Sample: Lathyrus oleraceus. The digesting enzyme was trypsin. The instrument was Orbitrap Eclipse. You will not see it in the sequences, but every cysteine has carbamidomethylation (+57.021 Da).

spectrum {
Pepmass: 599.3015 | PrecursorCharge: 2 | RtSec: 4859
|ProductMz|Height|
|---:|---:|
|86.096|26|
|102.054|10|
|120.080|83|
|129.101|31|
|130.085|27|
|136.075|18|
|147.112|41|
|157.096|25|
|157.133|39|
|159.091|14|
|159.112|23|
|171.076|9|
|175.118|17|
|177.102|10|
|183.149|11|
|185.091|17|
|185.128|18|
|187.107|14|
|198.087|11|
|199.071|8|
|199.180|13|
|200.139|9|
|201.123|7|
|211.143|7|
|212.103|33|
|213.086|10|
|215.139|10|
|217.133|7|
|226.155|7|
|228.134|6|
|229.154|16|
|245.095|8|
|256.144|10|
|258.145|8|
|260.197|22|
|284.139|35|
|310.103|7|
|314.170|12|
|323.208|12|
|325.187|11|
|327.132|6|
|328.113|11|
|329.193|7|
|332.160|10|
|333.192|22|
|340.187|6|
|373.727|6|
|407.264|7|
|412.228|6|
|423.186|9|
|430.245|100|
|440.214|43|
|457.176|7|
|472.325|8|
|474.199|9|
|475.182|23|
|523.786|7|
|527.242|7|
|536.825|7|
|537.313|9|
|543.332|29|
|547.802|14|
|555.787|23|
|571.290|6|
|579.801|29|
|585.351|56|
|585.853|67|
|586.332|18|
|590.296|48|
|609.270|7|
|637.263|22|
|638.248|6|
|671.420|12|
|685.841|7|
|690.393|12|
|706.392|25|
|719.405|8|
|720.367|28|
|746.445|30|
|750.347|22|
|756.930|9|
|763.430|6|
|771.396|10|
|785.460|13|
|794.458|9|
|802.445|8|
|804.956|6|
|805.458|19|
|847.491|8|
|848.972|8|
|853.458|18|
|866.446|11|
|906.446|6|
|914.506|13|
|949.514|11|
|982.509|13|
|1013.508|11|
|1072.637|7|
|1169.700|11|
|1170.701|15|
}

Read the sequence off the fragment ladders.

Given a precursor m/z of 599.3015 and a charge of 2+, the neutral mass equals 1196.588 Da.

y series (read from the C-terminus; start 19.018, water plus a proton):
y1 147.112: +128.094 = K
y2 333.192: +186.080 = W
y3 430.245: +97.053 = P
y4 543.332: +113.087 = L/I
y5 706.392: +163.060 = Y
y6 853.458: +147.066 = F
y7 982.509: +129.051 = E
Between the last y ion and the whole peptide (MH+): 215.09 = possibly N + T, or Q + S (order not shown)

The steps fix [215.09 Da]EFYLPWK, where a mass stands for residues that they leave open. L is written for L/I.

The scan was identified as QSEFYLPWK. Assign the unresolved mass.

215.09 Da is QS, whose residues add up to 215.091.
Peptide mass: 1196.587 Da (calculated).

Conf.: 0.99
Ions assigned: L/I immonium 86.096, E immonium 102.054, F immonium 120.080, y1-H2O 129.101, y1-NH3 130.085, Y immonium 136.075, y1 147.112, W immonium 159.091, b2-H2O 198.087, b2-NH3 199.071, b3-H2O 327.132, b3-NH3 328.113, y2 333.192, y3 430.245, b4-H2O 474.199, b4-NH3 475.182, y4 543.332, precursor-H2O²⁺ 590.296, b5-H2O 637.263, b5-NH3 638.248, y5 706.392, b6-H2O 750.347, y6 853.458, y7 982.509
Another precursor seems to contribute: VSPNIDPPKTPLEFLK, 3+, precursor 599.01. Ions: b2 187.107, y2 260.197, y3 407.264, y6 746.445, y7 847.491, y9 1072.637, y10 1169.700